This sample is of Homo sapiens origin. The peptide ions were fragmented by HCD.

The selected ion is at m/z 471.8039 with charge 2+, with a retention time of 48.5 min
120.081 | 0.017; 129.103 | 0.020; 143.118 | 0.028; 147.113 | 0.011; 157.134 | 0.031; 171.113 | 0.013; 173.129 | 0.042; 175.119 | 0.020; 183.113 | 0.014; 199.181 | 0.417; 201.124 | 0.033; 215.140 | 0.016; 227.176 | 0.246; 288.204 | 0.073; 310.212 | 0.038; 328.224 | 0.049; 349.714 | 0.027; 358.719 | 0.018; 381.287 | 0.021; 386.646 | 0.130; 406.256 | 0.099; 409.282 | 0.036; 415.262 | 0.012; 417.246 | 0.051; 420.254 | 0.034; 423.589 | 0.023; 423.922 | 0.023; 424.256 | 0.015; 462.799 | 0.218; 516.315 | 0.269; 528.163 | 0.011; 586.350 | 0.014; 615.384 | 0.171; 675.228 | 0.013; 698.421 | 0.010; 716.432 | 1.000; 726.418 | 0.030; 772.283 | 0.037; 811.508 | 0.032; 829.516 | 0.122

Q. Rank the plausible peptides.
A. ILTVVELR - high

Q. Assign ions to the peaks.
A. y1 at 175.119, y2 at 288.204, y3 at 417.246, y4 at 516.315, y5 at 615.384, y6 at 716.432, y6 2+ at 358.719, y7 at 829.516, y7 2+ at 415.262, b2 at 227.176, b3 at 328.224, y6-H2O at 698.421, y6-H2O 2+ at 349.714, y7-H2O at 811.508, y7-H2O 2+ at 406.256, b3-H2O at 310.212, b4-H2O at 409.282, a2 at 199.181, parent-H2O 2+ at 462.799, internal-TV-CO at 173.129, internal-TV-H2O at 183.113, internal-TV at 201.124, internal-LT at 215.140

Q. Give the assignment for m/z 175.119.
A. m/z 175.119, ion y1, the last residue (R), charge 1+.

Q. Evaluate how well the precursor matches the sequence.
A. Theoretical m/z 471.8028; mass error +2.4 ppm.